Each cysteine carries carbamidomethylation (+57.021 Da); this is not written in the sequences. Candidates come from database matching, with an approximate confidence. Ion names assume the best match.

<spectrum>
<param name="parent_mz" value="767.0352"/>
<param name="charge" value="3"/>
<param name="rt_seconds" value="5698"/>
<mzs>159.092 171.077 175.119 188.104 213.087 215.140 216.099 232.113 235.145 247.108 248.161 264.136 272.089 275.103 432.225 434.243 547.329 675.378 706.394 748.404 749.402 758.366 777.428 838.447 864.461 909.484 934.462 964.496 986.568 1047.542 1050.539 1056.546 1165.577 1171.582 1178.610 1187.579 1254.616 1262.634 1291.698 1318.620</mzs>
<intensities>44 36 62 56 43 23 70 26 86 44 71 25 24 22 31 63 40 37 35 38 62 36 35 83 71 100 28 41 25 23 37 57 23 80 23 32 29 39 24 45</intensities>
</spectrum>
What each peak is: 264.136 a2, 275.103 b2-17, 964.496 y7, 1178.610 y9, 1291.698 y10
Assignment: QYDSDQDGVITIHYEQFLK [0.60]; alternatively other [0.40]
Another precursor seems to contribute: NTM(ox)DFAYQLWTK [z=2] - 216.099 b2, 248.161 y2, 434.243 y3, 675.378 y5, 838.447 y6, 909.484 y7, 1056.546 y8, 1171.582 y9, 1318.620 y10

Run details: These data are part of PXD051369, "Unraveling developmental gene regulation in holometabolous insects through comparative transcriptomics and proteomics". The sample was taken from Bombyx mori. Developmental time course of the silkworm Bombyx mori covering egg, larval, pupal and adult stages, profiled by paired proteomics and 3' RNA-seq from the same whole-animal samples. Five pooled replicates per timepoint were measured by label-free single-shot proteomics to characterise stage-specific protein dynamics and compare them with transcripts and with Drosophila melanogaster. The sample: material: whole animal; time: pupa, day 3 post-pupation; stage: pupa. The digestion used trypsin. Instrument used: Orbitrap Exploris 480. Fragmentation used: HCD.